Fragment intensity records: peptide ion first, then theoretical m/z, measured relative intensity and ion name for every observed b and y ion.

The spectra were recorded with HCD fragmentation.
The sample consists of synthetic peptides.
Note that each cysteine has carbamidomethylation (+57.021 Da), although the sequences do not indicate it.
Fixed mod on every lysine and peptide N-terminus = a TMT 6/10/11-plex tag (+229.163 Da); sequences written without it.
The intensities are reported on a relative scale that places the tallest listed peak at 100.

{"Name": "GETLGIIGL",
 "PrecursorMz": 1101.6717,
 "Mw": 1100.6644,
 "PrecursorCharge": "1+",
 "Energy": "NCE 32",
 "mz": [687.387, 800.472, 913.556, 630.366, 517.282, 416.234, 970.577, 287.192, 302.207],
 "intensity": [100, 99, 46, 38, 35, 20, 13, 4, 1],
 "ion": ["b5+", "b6+", "b7+", "b4+", "b3+", "b2+", "b8+", "b1+", "y3+"]}

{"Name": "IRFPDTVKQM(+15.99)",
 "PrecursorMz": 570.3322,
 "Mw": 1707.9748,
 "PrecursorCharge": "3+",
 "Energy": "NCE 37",
 "mz": [429.755, 708.442, 250.181, 858.503, 1058.620, 529.813, 480.279, 651.370, 851.486, 343.254, 499.355, 959.551, 166.053, 323.716, 750.438, 294.112, 372.242, 772.472],
 "intensity": [100, 15, 13, 13, 8, 7, 6, 6, 6, 5, 5, 5, 4, 4, 3, 2, 2, 2],
 "ion": ["b5++", "b8++", "b2++", "b5+", "b7+", "b7++", "b6++", "y3+", "y5+", "b1+", "b2+", "b6+", "y1+", "b3++", "y4+", "y2+", "b4++", "b9++"]}

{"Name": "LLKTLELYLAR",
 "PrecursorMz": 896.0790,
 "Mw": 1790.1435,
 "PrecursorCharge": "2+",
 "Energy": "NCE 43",
 "mz": [578.889, 175.119, 635.431, 343.254, 716.963, 456.338, 1156.771, 514.368, 813.596, 978.562, 359.240, 246.156, 522.303, 877.514, 914.644, 773.505, 1269.855, 1448.904, 1335.820, 1617.039, 1027.728, 668.414, 724.956, 809.023, 764.430, 1432.918],
 "intensity": [100, 64, 63, 53, 30, 24, 15, 14, 13, 12, 10, 9, 9, 9, 9, 7, 7, 7, 6, 6, 5, 4, 4, 4, 3, 3],
 "ion": ["b6++", "y1+", "b7++", "b1+", "b8++", "b2+", "b6+", "b5++", "b3+", "y8+", "y3+", "y2+", "y4+", "y7+", "b4+", "b9++", "b7+", "y10+", "y9+", "b10+", "b5+", "y9++", "y10++", "b10++", "y6+", "b8+"]}

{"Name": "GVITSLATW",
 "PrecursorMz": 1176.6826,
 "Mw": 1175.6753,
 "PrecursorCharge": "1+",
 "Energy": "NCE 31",
 "mz": [871.545, 687.424, 800.508, 499.344, 600.392, 386.260, 972.593, 287.192, 306.145, 205.097],
 "intensity": [100, 89, 87, 59, 53, 51, 46, 10, 3, 1],
 "ion": ["b7+", "b5+", "b6+", "b3+", "b4+", "b2+", "b8+", "b1+", "y2+", "y1+"]}

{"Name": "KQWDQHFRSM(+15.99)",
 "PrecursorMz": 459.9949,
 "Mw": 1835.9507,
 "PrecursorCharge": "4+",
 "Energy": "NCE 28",
 "mz": [508.800, 572.829, 556.255, 411.190, 347.160, 409.186, 358.247, 427.908, 693.314, 166.053, 451.287, 253.085, 641.359],
 "intensity": [100, 17, 14, 9, 8, 4, 3, 3, 3, 2, 2, 1, 1],
 "ion": ["b4++", "b5++", "y4+", "y6++", "y5++", "y3+", "b2++", "b6+++", "y5+", "y1+", "b3++", "y2+", "b6++"]}

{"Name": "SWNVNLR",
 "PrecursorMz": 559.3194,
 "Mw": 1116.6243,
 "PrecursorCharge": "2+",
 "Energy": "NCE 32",
 "mz": [175.119, 830.436, 617.324, 716.393, 317.202, 943.520, 801.437, 503.282, 615.357, 288.203, 402.246, 501.314],
 "intensity": [100, 86, 78, 58, 36, 34, 33, 20, 18, 10, 7, 6],
 "ion": ["y1+", "b5+", "b3+", "b4+", "b1+", "b6+", "y6+", "b2+", "y5+", "y2+", "y3+", "y4+"]}